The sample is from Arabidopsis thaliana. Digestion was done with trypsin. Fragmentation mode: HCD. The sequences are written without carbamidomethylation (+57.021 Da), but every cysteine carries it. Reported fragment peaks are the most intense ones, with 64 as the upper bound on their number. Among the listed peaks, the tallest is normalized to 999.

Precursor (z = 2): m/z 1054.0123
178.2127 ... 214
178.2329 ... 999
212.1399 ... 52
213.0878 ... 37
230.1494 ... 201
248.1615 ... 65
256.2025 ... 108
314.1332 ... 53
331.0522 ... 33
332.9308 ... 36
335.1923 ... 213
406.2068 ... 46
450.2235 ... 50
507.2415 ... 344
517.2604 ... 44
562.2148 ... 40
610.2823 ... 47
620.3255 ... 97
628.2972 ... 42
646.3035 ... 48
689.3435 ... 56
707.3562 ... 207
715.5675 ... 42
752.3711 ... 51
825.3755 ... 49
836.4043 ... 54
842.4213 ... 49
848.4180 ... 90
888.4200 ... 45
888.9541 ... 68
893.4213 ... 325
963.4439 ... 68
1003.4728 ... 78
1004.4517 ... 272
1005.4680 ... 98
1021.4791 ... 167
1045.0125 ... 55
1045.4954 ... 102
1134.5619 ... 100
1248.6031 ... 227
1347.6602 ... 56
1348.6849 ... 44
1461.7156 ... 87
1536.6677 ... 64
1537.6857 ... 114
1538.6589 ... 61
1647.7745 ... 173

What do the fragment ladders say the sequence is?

Given a precursor m/z of 1054.0123 and a charge of 2+, the neutral mass equals 2106.010 Da.

From the C-terminus, the y series, with water plus one proton (19.018) as its origin:
y2 248.1615: +229.1437 = a gap that may be K + T (this step gives no order)
y3 335.1923: +87.0308 = S
y4 450.2235: +115.0312 = D
y5 507.2415: +57.0180 = G
y6 620.3255: +113.0840 = L/I
y7 707.3562: +87.0307 = S
y8 836.4043: +129.0481 = E
y9 893.4213: +57.0170 = G
y10 1021.4791: +128.0578 = Q
y11 1134.5619: +113.0828 = L/I
y12 1248.6031: +114.0412 = N
y13 1347.6602: +99.0571 = V
y14 1461.7156: +114.0554 = N
y16 1647.7745: +186.0589 = a gap that may be A + D, or E + G (this step gives no order)
Last y -> MH+ (whole peptide): 459.24 = a stretch that the mass alone does not identify

b series, read from the N-terminus, starting from a proton (1.007):
b ion 517.2604: +516.2531 = a stretch that the mass alone does not identify
b ion 646.3035: +129.0431 = E

The complement of y 1647.7745 lies 57.01 from b 517.2604: G

Putting the steps together: [459.24]GENVNLQGESLGDS[229.1437]. This is not a full sequence. Any L could be I.

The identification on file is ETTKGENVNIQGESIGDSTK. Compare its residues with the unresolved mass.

459.24 Da is ETTK, whose residues add up to 459.233.
229.1437 Da is TK, whose residues add up to 229.143.
Its calculated mass is 2106.008 Da, and the precursor gives 2106.010.

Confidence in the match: 0.99
Assignments:
y2: 248.1615
y3: 335.1923
y4: 450.2235
y5: 507.2415
y6: 620.3255
y7: 707.3562
y8: 836.4043
y9: 893.4213
y10: 1021.4791
y11: 1134.5619
y12: 1248.6031
y13: 1347.6602
y14: 1461.7156
y16: 1647.7745
b5: 517.2604
b6: 646.3035
y2-H2O: 230.1494
y7-H2O: 689.3435
y10-H2O: 1003.4728
y10-NH3: 1004.4517
b2-H2O: 213.0878
b3-H2O: 314.1332
b6-H2O: 628.2972
prec-H2O^2: 1045.0125
prec-NH3^2: 1045.4954